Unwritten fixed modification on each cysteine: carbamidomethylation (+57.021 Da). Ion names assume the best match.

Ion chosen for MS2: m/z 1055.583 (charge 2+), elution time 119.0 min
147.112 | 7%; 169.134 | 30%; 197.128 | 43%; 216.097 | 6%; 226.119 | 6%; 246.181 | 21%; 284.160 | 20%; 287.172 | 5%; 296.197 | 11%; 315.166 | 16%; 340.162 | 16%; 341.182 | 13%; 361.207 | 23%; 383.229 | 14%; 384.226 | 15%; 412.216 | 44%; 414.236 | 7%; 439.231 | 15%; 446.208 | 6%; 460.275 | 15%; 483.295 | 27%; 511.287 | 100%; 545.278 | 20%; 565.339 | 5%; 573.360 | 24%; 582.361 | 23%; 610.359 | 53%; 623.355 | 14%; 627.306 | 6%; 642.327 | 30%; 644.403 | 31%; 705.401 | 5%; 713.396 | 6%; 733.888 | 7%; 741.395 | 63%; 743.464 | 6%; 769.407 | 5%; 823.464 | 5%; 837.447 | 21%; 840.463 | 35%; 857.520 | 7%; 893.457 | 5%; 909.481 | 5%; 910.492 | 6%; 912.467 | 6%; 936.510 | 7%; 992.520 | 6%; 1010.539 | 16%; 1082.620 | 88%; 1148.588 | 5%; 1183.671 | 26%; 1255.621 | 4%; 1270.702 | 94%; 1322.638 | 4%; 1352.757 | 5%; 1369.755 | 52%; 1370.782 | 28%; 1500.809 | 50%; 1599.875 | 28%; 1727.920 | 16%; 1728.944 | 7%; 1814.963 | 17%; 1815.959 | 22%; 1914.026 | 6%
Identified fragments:
147.112: y1
246.181: y2
361.207: y3
460.275: y4
573.360: y5
644.403: y6
743.464: y7
1082.620: y10
1183.671: y11
1270.702: y12
1369.755: y13
1500.809: y14
1599.875: y15
1727.920: y17
1814.963: y18
1914.026: y19
197.128: b2
296.197: b3
383.229: b4
511.287: b6
610.359: b7
741.395: b8
840.463: b9
909.481: b10-18
1010.539: b11-18
169.134: a2
483.295: a6
582.361: a7
713.396: a8
216.097: internal-SGA
226.119: internal-PQ
284.160: internal-PVS
315.166: internal-VSGA
340.162: internal-PQN
341.182: internal-PVSG
412.216: internal-PVSGA
439.231: internal-PQNV
623.355: internal-PQNVAL
1815.959: y18 isotope
First choice: VPVSGAVMVSTPQNVALVDVK
Est. probability: 0.99
Other contenders: -
Modified residues: none; Theoretical neutral mass: 2109.1504 Da; Share of listed intensity explained: 83%; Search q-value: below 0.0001; Species: Bdellovibrio bacteriovorus; Stretches of unproven order: V1-P2, G5-A6, P12-N14

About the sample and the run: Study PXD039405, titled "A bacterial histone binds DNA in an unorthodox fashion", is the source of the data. Recorded for this sample: organism: Bdellovibrio bacteriovorus; material: cells; extract: whole cell extract; method: Q Exactive, HCD, 120 min gradient. The digest was prepared with trypsin. The method of fragmentation was HCD.